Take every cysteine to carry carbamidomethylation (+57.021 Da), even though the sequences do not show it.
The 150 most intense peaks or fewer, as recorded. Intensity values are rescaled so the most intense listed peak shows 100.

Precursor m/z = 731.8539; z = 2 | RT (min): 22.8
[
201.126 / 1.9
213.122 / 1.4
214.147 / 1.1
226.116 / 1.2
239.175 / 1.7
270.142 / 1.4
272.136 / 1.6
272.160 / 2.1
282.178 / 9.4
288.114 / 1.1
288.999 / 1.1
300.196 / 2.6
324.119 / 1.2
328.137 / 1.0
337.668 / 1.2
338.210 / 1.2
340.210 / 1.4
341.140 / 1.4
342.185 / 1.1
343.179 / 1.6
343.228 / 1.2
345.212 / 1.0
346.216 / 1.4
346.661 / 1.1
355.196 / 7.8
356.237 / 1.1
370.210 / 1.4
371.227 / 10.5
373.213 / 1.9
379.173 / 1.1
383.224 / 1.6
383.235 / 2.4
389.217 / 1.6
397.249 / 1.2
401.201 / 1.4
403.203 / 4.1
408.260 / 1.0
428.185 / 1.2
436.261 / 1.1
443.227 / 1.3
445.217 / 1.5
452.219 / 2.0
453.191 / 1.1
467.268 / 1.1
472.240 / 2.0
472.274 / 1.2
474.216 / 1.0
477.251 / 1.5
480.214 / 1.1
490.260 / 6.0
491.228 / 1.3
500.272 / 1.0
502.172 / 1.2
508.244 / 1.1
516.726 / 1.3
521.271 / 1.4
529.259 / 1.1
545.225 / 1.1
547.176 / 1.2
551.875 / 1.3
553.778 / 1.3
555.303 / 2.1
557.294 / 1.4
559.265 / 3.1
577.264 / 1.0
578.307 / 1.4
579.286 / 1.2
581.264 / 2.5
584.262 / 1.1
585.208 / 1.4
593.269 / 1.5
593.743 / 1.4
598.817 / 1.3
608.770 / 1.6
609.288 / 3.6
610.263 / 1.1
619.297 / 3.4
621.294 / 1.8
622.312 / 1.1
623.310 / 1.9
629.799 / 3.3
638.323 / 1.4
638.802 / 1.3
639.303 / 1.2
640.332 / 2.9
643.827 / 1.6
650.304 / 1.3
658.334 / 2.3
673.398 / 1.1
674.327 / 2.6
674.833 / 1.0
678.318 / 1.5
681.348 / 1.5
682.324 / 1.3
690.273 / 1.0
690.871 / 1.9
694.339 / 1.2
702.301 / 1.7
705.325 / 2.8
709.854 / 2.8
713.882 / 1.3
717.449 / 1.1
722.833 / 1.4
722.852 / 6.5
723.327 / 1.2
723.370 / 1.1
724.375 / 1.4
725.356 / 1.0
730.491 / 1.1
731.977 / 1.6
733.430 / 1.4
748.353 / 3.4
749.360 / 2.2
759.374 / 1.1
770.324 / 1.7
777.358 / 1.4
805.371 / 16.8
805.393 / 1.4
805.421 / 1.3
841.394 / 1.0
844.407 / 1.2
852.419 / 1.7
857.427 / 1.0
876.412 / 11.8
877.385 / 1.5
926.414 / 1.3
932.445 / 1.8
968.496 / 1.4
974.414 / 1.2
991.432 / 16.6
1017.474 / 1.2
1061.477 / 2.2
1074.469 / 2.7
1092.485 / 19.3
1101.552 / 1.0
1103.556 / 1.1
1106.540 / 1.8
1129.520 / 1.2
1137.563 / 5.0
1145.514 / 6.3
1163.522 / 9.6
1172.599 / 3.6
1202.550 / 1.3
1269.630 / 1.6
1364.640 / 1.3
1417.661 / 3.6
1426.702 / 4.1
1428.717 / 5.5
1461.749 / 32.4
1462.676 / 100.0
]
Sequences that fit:
* VSLATDAGEETVDR, confident
Elemental formula: C59H99N17O26 | Explained intensity: 31% | Bond coverage: 11 of 13 | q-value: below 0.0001 | Source protein: Cysteine desulfurase (BruAb1_0939, Q57DI1) | Species: Brucella abortus | Residues the ladder does not order: V12-R14
What each peak is:
mz,ion
389.217,y3+ +VDR
490.260,y4+ +T
619.297,y5+ +E
748.353,y6+ +E
805.371,y7+ +G
876.412,y8+ +A
991.432,y9+ +D
1092.485,y10+ +T
1163.522,y11+ +A
638.802,y12++ +L
682.324,y13++ +S
300.196,b3+ +VSL
371.227,b4+ +A
472.274,b5+ +T
658.334,b7+ +DA
844.407,b9+ +GE
272.136,y2-H2O+
974.414,y9-NH3+
1074.469,y10-H2O+
1145.514,y11-H2O+
629.799,y12-H2O++
282.178,b3-H2O+
640.332,b7-H2O+
722.852,prec-H2O++
272.160,internal-SLA
639.303,y12++ isotope
749.360,y6+ isotope

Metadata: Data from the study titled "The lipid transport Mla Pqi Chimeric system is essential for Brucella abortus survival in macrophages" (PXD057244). The sample was taken from Brucella abortus. Recorded for this sample: material: cell lysate; extract: Strep-tag affinity pull-down of MpcA (MagStrep XT beads). The digestion used trypsin. MS used: timsTOF Pro.